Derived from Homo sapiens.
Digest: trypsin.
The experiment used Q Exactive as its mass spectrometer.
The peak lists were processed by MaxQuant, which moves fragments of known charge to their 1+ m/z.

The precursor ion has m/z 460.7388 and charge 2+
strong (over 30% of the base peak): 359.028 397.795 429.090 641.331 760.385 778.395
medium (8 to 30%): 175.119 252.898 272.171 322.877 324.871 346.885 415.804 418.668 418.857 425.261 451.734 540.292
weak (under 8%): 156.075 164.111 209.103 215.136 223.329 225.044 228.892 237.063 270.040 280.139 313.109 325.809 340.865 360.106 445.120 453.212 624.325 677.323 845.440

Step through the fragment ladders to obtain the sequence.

Precursor: m/z 460.7388; charge: 2+; neutral mass: 919.463 Da.

y ions in order from the C-terminus, measured from water plus a proton (19.018):
y1 175.119: +156.101 = R
y3 425.261: +250.142 = a gap that fits H + L/I (order open)
y4 540.292: +115.031 = D
y5 641.331: +101.039 = T
y6 778.395: +137.064 = H
Final y -> MH+: 142.08 = tentatively A + A

These steps get as far as <gap 142.08>HTD<gap 250.142>R, leaving the gaps open.

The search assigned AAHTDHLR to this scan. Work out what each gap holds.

The gap of 142.08 is AA, calculated 142.074.
The gap of 250.142 is HL, calculated 250.143.
The peptide's calculated mass is 919.462 Da.

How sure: high, 99%
Ions assigned: {"y1": 175.119, "y3": 425.261, "y4": 540.292, "y5": 641.331, "y6": 778.395, "b3": 280.139, "y6-H2O": 760.385, "parent-H2O^2": 451.734, "AH internal": 209.103}